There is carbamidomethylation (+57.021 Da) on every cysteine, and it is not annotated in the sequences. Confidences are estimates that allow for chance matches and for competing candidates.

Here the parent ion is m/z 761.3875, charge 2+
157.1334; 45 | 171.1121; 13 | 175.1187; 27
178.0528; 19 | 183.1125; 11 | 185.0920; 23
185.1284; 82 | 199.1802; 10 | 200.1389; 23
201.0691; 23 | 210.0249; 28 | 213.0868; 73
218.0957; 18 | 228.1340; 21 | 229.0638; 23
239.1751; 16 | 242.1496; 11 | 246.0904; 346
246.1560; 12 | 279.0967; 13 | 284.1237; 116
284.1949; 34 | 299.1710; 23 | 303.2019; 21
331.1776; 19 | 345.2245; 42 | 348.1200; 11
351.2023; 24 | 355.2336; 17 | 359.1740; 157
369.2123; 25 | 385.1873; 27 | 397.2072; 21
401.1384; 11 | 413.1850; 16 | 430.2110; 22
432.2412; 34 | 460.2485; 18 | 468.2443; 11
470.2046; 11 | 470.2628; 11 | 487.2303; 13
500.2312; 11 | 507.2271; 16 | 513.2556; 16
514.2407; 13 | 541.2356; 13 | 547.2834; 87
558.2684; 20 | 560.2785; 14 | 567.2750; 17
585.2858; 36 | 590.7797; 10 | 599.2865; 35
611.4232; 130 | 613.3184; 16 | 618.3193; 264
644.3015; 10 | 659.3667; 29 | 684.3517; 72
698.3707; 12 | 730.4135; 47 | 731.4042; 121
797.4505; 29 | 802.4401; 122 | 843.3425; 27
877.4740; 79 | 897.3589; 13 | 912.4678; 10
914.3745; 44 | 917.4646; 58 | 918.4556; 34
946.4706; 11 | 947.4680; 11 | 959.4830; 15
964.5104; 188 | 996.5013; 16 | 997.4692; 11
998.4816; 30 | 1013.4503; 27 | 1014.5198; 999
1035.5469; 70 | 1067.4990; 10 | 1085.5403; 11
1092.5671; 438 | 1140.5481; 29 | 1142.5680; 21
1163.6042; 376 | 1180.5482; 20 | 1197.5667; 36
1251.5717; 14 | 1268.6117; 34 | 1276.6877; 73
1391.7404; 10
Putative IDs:
1. MNIAGASFANIEGVK: 0.99
Calculated monoisotopic mass: 1520.7657 Da
Error: -3.5 ppm
Matched intensity: 38%
Measured neutral mass: 1520.760 Da
Order not shown by the fragments: M1-N2, N10-I11, G13-K15
Peak assignments:
218.10 a2
229.06 b2-17
242.15 int(IAG)
246.09 b2
299.17 int(NIA)
303.20 y3
331.18 a3
359.17 b3
413.19 b4-17
430.21 b4
432.24 y4
470.20 b5-17
487.23 b5
558.27 b6
659.37 y6
730.41 y7
877.47 y8
964.51 y9
1035.55 y10
1092.57 y11
1163.60 y12
1276.69 y13
Probably mixed in: LAVADDVIDNNGAPDAIASDVAR (3+, m/z 761.38): y1 175.12, b2 185.13, y2 246.16, b3 284.19, y3 345.22, b4 355.23, y4 460.25, b5 470.26, y5 547.28, b6 585.29, y6 618.32, b7 684.35, y7 731.40, y8 802.44, b9 912.47, y9 917.46, y10 1014.52, b11 1140.55, b12 1197.57, b13 1268.61

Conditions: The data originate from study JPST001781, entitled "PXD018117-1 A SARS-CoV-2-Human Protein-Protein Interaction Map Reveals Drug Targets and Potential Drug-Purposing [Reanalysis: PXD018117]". Digested with trypsin. Recorded on Q Exactive Plus.